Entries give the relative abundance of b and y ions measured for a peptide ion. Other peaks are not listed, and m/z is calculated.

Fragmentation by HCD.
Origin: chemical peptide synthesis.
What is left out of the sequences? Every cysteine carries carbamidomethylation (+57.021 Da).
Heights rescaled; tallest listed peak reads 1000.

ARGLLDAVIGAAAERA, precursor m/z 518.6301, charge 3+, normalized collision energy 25
796.468; 901 b8 / 758.416; 290 y8 / 697.399; 455 b7 / 645.331; 1000 y7 / 588.310; 260 y6 / 519.309; 407 b11^2 / 517.273; 219 y5 / 483.790; 130 b10^2 / 455.279; 93 b9^2 / 446.236; 143 y4
398.737; 216 b8^2 / 379.711; 277 y8^2 / 349.203; 100 b7^2

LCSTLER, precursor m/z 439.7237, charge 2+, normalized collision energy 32
765.356; 533 y6 / 605.325; 1000 y5 / 518.293; 141 y4 / 417.246; 55 y3 / 383.182; 58 y6^2 / 274.122; 130 b2 / 175.119; 248 y1

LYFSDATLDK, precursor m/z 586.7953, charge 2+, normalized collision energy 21
1059.499; 97 y9 / 1026.478; 6 b9 / 911.451; 2 b8 / 896.436; 1000 y8 / 798.367; 2 b7 / 749.368; 216 y7 / 697.319; 6 b6 / 662.336; 44 y6 / 626.282; 8 b5 / 547.309; 29 y5
530.253; 43 y9^2 / 511.255; 14 b4 / 476.271; 14 y4 / 448.722; 66 y8^2 / 424.223; 53 b3 / 375.224; 10 y3 / 277.155; 474 b2 / 262.140; 14 y2 / 147.113; 8 y1

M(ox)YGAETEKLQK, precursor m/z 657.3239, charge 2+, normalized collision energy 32
1166.605; 153 y10 / 1039.476; 68 b9 / 1003.542; 1000 y9 / 946.520; 246 y8 / 926.392; 22 b8 / 875.483; 339 y7 / 798.297; 28 b7 / 746.441; 337 y6 / 669.255; 27 b6 / 645.393; 113 y5
583.806; 93 y10^2 / 568.207; 42 b5 / 520.242; 21 b9^2 / 516.350; 162 y4 / 502.275; 115 y9^2 / 473.764; 43 y8^2 / 439.165; 98 b4 / 438.245; 22 y7^2 / 388.255; 186 y3 / 368.127; 310 b3
311.106; 532 b2 / 275.171; 122 y2 / 147.113; 192 y1

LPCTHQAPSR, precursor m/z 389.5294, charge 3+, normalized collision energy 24
956.437; 17 y8 / 796.406; 57 y7 / 695.358; 32 y6 / 609.281; 22 b5 / 558.299; 75 y5 / 527.248; 1000 y9^2 / 478.722; 234 y8^2 / 430.241; 111 y4 / 404.692; 20 b7^2 / 398.707; 45 y7^2
369.174; 38 b6^2 / 359.204; 138 y3 / 348.183; 19 y6^2 / 279.653; 8 y5^2 / 262.151; 6 y2 / 211.144; 14 b2 / 180.106; 18 y3^2 / 175.119; 22 y1